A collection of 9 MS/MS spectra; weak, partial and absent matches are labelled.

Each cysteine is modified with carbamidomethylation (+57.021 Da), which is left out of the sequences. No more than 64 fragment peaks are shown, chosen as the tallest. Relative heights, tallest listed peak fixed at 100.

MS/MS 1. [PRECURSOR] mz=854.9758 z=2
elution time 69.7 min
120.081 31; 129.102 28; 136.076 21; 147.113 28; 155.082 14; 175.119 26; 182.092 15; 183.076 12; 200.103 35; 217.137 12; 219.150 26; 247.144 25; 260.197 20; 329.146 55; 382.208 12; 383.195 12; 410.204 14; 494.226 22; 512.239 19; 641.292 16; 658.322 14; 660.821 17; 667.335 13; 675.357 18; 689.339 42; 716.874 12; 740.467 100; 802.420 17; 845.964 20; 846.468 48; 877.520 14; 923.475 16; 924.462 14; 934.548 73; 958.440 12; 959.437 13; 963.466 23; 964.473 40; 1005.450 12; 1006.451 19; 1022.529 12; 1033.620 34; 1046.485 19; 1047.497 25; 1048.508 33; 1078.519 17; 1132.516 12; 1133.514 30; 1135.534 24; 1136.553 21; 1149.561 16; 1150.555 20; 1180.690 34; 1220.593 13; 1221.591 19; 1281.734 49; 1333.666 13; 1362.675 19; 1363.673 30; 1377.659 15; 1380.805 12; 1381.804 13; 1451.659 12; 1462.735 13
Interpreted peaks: 147.113 y1, 260.197 y2, 740.467 y7, 877.520 y8, 934.548 y9, 1033.620 y10, 1180.690 y11, 1281.734 y12, 1380.805 y13, 200.103 b2, 329.146 b3, 129.102 y1-H2O, 182.092 b2-H2O, 183.076 b2-NH3, 410.204 b4-H2O, 512.239 b5-NH3, 658.322 b6-H2O, 1333.666 b13-NH3, 667.335 b13-NH3²⁺, 845.964 prec-H2O²⁺, 846.468 prec-NH3²⁺, 155.082 PG internal, 219.150 FV-CO internal, 247.144 FV internal, 382.208 PGNL internal, 120.081 Imm-F, 1381.804 y13 M+1
Candidate: QAEVTFVGHPGNLVIK
Est. probability: 99%
Calculated monoisotopic mass: 1707.9308 Da | Intensity explained: 52% | Backbone bonds with an ion: 10 of 15

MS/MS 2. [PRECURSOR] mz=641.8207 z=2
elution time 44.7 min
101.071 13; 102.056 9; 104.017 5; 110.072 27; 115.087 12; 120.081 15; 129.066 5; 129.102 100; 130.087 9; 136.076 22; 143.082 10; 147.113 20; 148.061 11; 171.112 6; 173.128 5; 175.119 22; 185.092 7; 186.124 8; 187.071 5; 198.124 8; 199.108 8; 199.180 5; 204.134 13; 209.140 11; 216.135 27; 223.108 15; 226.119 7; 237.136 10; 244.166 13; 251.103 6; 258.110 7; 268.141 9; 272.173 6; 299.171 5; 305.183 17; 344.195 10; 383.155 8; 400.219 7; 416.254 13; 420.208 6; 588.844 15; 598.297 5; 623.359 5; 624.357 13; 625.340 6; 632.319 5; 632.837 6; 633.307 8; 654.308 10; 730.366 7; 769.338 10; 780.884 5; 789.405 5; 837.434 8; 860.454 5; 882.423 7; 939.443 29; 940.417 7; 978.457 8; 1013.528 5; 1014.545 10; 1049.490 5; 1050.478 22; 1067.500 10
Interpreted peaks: 147.113 y1, 204.134 y2, 305.183 y3, 420.208 y4, 654.308 y6, 769.338 y7, 882.423 y8, 939.443 y9, 1067.500 y10, 598.297 y11²⁺, 216.135 b2, 344.195 b3, 978.457 b9, 129.102 y1-H2O, 130.087 y1-NH3, 186.124 y2-H2O, 1049.490 y10-H2O, 1050.478 y10-NH3, 198.124 b2-H2O, 199.108 b2-NH3, 633.307 prec-NH3²⁺, 299.171 QGL internal, 101.071 Imm-Q, 120.081 Imm-F
Candidate: SKQGLDSFDTGK
Est. probability: 99%
Calculated monoisotopic mass: 1281.6201 Da | Intensity explained: 51% | Backbone bonds with an ion: 10 of 11

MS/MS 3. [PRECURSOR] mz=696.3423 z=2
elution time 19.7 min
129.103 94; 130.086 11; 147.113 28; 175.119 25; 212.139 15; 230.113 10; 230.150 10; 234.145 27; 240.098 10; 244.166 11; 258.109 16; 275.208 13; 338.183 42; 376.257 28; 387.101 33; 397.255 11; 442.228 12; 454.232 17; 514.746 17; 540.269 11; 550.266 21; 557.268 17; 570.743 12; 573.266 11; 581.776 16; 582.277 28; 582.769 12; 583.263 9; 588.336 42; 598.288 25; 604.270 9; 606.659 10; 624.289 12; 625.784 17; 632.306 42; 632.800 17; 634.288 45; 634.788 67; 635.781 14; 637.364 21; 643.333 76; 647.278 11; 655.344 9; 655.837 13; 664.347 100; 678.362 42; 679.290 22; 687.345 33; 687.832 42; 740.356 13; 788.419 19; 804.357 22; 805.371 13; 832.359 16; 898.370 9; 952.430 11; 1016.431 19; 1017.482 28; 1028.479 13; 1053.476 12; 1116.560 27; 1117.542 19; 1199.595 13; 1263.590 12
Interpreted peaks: 147.113 y1, 275.208 y2, 376.257 y3, 588.336 y5, 788.419 y7, 1017.482 y9, 1116.560 y10, 1263.590 y11, 632.306 y11²⁺, 604.270 b5, 804.357 b7, 1016.431 b9, 129.103 y1-H2O, 130.086 y1-NH3, 550.266 y10-NH3²⁺, 1199.595 y11-CH4SO, 212.139 b2-CH4SO, 740.356 b7-CH4SO, 664.347 prec-CH4SO²⁺, 687.345 prec-H2O²⁺, 687.832 prec-NH3²⁺, 442.228 PDTK internal
Candidate: KM(+15.99)VNDAEPDTKK
Est. probability: 90%
Calculated monoisotopic mass: 1390.6762 Da | Intensity explained: 43% | Backbone bonds with an ion: 8 of 11

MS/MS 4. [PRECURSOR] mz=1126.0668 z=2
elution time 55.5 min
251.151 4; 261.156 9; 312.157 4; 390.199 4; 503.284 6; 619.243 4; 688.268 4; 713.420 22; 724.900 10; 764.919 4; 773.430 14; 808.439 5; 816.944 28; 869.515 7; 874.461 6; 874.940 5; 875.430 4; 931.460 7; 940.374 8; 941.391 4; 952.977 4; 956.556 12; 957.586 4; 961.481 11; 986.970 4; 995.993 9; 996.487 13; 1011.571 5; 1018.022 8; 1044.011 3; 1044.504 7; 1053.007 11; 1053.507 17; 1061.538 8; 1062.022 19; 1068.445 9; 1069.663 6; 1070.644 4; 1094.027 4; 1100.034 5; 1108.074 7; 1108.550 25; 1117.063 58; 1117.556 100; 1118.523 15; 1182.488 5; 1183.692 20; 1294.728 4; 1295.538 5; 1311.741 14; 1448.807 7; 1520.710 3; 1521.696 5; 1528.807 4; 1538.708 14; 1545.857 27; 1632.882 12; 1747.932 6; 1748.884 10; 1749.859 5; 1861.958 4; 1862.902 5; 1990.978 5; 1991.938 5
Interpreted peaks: 261.156 y2, 390.199 y3, 503.284 y4, 961.481 y16²⁺, 1748.884 b15, 874.940 b15²⁺, 1861.958 b16, 931.460 b16²⁺, 1990.978 b17, 995.993 b17²⁺, 1053.007 b18²⁺, 952.977 y16-NH3²⁺, 312.157 b3-H2O, 1044.011 b18-H2O²⁺, 1044.504 b18-NH3²⁺, 1117.063 prec-H2O²⁺, 1117.556 prec-NH3²⁺, 996.487 b17²⁺ M+1, 1053.507 b18²⁺ M+1
Candidate: TLDDDVFMPLYPKNVLENK
Est. probability: 80%
Lower-ranked matches: another sequence or form - 20%

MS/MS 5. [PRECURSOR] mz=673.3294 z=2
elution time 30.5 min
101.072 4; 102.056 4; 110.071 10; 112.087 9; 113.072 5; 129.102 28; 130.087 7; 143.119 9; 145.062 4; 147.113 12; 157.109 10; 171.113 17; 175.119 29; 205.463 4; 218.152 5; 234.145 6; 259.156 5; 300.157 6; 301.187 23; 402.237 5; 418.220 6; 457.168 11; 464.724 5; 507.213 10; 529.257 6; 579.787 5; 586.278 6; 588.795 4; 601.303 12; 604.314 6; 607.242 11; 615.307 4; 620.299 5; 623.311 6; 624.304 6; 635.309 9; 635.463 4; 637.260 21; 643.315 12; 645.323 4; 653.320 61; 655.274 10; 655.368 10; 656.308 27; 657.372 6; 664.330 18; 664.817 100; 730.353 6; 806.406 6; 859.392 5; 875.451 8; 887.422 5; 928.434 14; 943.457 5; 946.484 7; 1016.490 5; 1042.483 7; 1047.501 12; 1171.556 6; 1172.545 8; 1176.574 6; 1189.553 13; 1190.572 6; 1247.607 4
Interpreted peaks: 175.119 y1, 928.434 y7, 464.724 y7²⁺, 1042.483 y8, 1189.553 y9, 418.220 b3, 806.406 b6, 943.457 b7, 529.257 b8²⁺, 1171.556 b9, 586.278 b9²⁺, 157.109 y1-H2O, 1172.545 y9-NH3, 664.330 prec-H2O²⁺, 664.817 prec-NH3²⁺, 101.072 Imm-Q, 110.071 Imm-H, 112.087 Imm-R-NH3
Candidate: RFNPQYHNNR
Est. probability: 99%
Calculated monoisotopic mass: 1344.6436 Da | Intensity explained: 37% | Backbone bonds with an ion: 7 of 9

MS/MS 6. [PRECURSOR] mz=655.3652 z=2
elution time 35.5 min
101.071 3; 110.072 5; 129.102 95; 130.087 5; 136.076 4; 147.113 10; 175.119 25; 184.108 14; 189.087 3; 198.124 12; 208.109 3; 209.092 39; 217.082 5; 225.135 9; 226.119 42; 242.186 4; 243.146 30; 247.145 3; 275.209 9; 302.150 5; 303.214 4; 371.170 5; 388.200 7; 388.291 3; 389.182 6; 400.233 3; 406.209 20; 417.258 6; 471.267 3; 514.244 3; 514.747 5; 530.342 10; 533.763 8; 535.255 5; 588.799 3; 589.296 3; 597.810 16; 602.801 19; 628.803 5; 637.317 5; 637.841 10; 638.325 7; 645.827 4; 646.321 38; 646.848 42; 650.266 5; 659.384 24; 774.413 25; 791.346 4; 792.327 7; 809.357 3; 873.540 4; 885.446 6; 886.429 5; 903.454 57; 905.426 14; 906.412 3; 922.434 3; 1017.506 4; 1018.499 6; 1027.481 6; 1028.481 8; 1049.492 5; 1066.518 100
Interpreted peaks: 147.113 y1, 275.209 y2, 388.291 y3, 873.540 y8, 809.357 b8, 922.434 b9, 129.102 y1-H2O, 130.087 y1-NH3, 791.346 b8-H2O, 792.327 b8-NH3, 1017.506 b10-H2O, 1018.499 b10-NH3, 101.071 a1, 646.848 prec-NH3²⁺, 110.072 Imm-H
Candidate: QGNHTEAALLKK
Est. probability: 90%
Calculated monoisotopic mass: 1308.7150 Da | Intensity explained: 24% | Backbone bonds with an ion: 5 of 11

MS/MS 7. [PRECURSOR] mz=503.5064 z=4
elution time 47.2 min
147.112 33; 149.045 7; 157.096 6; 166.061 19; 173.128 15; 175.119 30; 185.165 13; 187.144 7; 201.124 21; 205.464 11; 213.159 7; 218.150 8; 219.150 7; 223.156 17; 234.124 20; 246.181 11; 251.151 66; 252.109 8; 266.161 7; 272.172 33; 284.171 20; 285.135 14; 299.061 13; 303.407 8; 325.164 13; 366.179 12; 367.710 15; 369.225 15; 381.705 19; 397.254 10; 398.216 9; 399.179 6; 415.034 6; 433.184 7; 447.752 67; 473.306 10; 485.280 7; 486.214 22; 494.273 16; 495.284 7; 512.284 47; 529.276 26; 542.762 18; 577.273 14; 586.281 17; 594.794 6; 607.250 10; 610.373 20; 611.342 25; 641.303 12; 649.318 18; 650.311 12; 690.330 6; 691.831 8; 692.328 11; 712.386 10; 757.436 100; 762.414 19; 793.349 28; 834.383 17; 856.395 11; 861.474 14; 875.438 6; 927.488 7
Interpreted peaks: 147.112 y1, 284.171 y2, 397.254 y3, 512.284 y4, 611.342 y5, 712.386 y6, 927.488 y8, 433.184 b3, 607.250 b5, 834.383 b7, 486.214 b8²⁺, 542.762 b9²⁺, 586.281 b10²⁺, 650.311 b11²⁺, 266.161 y2-H2O, 494.273 y4-H2O, 577.273 b10-H2O²⁺, 641.303 b11-H2O²⁺, 691.831 b12-H2O²⁺, 692.328 b12-NH3²⁺, 366.179 DIH internal
Candidate: RM(+15.99)ESSINHISQTVDIHK
Est. probability: 99%
Calculated monoisotopic mass: 2009.9953 Da | Intensity explained: 30% | Backbone bonds with an ion: 12 of 16

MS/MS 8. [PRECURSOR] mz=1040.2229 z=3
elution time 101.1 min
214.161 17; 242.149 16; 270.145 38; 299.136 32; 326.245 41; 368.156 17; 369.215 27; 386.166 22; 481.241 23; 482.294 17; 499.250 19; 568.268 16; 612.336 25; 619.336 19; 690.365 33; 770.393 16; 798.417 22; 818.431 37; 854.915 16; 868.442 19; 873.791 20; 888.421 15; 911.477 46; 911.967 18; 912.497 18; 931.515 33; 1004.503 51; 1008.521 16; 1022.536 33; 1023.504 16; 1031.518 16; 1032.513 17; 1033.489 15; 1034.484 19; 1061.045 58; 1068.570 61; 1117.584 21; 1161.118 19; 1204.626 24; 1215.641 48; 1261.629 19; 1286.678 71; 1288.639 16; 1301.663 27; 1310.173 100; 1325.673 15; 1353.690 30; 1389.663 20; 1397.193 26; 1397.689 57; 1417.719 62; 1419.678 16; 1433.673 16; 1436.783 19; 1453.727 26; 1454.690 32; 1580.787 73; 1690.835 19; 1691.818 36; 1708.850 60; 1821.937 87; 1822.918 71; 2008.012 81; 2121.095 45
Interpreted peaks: 619.336 y5, 690.365 y6, 818.431 y7, 931.515 y8, 1068.570 y9, 1215.641 y10, 1286.678 y11, 1417.719 y12, 1580.787 y13, 1708.850 y14, 854.915 y14²⁺, 1821.937 y15, 911.477 y15²⁺, 2008.012 y16, 1004.503 y16²⁺, 2121.095 y17, 1061.045 y17²⁺, 1117.584 y18²⁺, 1161.118 y19²⁺, 1204.626 y20²⁺, 1261.629 y21²⁺, 1310.173 y22²⁺, 1353.690 y23²⁺, 1397.193 y24²⁺, 1453.727 y25²⁺, 326.245 b3, 1690.835 y14-H2O, 1691.818 y14-NH3, 1301.663 y22-NH3²⁺, 482.294 b5-H2O, 868.442 b9-NH3, 242.149 LQ internal, 299.136 SPN internal, 386.166 SSPN internal, 499.250 PNSSI internal, 612.336 PNSSIL internal, 1397.689 y24²⁺ M+1
Candidate: LVLSSPNSSILWLQYMAFHLQATEIEK
Est. probability: 99%
Calculated monoisotopic mass: 3117.6209 Da | Intensity explained: 72% | Backbone bonds with an ion: 21 of 26

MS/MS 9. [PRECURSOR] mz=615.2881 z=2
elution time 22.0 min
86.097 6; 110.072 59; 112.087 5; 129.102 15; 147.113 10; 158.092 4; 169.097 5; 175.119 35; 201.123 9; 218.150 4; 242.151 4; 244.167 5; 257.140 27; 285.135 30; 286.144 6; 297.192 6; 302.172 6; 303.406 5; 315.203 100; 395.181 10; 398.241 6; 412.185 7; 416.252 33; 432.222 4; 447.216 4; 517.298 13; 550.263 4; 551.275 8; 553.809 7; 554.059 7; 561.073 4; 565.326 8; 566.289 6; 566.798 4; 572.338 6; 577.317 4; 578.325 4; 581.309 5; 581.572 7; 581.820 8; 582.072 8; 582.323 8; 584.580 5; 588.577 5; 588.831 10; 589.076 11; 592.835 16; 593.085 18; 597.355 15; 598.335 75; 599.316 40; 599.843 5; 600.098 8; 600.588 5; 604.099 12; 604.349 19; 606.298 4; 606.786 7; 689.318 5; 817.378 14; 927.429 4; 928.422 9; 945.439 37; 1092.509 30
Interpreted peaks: 175.119 y1, 432.222 y3, 689.318 y5, 817.378 y6, 945.439 y7, 1092.509 y8, 285.135 b2, 158.092 y1-NH3, 927.429 y7-H2O, 928.422 y7-NH3, 395.181 b3-H2O, 257.140 a2, 110.072 Imm-H, 112.087 Imm-R-NH3
Candidate: HFQQQEQER
Est. probability: 99%
Calculated monoisotopic mass: 1228.5585 Da | Intensity explained: 31% | Backbone bonds with an ion: 6 of 8

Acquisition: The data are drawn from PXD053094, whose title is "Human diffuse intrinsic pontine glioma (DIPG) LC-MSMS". Sample: Homo sapiens. The sample: material: anti-Flag immunoprecipitate from whole-cell lysate; extract: Flag affinity pull-down, SDS-PAGE gel bands. Digestion enzyme: trypsin. MS instrument: Q Exactive HF | fragmentation: HCD.